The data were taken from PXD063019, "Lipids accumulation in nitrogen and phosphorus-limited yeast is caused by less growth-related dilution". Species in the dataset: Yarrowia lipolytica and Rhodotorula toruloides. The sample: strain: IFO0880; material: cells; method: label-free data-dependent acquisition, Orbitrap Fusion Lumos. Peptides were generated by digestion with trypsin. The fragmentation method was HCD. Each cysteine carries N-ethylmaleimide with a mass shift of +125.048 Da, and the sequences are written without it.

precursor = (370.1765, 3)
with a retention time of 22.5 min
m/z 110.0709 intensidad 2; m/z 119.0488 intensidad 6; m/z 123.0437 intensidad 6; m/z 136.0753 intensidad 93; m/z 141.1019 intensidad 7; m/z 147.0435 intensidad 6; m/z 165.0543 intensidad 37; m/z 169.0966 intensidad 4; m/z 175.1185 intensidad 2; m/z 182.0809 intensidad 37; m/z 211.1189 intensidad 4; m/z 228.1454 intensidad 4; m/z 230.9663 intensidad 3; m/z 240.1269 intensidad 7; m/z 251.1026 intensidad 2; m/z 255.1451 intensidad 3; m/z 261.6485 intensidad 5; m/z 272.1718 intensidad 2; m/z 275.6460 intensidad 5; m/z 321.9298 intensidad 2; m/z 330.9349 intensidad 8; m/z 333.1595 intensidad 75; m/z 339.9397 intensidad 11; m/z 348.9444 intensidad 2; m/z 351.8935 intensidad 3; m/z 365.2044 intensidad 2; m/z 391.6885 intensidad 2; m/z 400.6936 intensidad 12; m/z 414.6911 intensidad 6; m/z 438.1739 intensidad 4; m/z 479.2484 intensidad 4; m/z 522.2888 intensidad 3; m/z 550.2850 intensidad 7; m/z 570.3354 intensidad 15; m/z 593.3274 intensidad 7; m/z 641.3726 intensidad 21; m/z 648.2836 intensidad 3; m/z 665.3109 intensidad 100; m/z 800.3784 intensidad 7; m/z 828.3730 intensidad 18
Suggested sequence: ARHGGADYVY
Posterior probability: 0.99
Chemical formula: C49H69N15O15; Calculated mass: 1107.5098 Da; Mass error: -1.9 ppm; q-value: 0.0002; Precursor neutral mass: 1107.508 Da; Peptide ends: one end was not made by the enzyme
Peak identities: {"immonium H": 110.0709, "immonium Y": 136.0753, "y1": 182.0809, "b2-NH3": 211.1189, "b2": 228.1454, "b5^2": 240.1269, "b6^2": 275.6460, "b7^2": 333.1595, "b3": 365.2044, "b8^2": 414.6911, "b5": 479.2484, "a6": 522.2888, "b6": 550.2850, "b7-NH3": 648.2836, "b7": 665.3109, "a8": 800.3784, "b8": 828.3730}